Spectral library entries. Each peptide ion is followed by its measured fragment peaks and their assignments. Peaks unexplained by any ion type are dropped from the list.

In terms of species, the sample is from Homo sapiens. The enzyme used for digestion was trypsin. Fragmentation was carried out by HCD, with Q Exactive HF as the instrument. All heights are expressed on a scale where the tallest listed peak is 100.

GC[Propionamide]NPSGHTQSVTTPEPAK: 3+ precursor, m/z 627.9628
315.202   100 "y3"
768.885   82 "y15++"
541.297   70 "y5"
743.394   63 "y7"
232.074   60 "b2"
204.080   57 "a2"
759.877   37 "y15-H2O++"
825.902   36 "y16++"
929.501   31 "y9"
147.112   26 "y1"
642.344   23 "y6"
1158.586   18 "y11"
720.856   10 "y14++ M+1"
227.102   8 "internal PE"
817.402   8 "y16-NH3++"
648.337   8 "y12++"
720.355   8 "y14++"
711.351   7 "y14-H2O++"
297.193   7 "y3-H2O"
1057.553   7 "y10"
379.170   7 "internal PSGH"
1040.507   6 "y10-NH3"
130.086   6 "y1-NH3"
480.221   5 "internal PSGHT"
395.191   5 "internal PEPA"
218.148   5 "y2"
188.101   5 "internal QS-CO"
216.098   5 "internal QS"
187.107   4 "internal SV"
How sure: near certain, 99%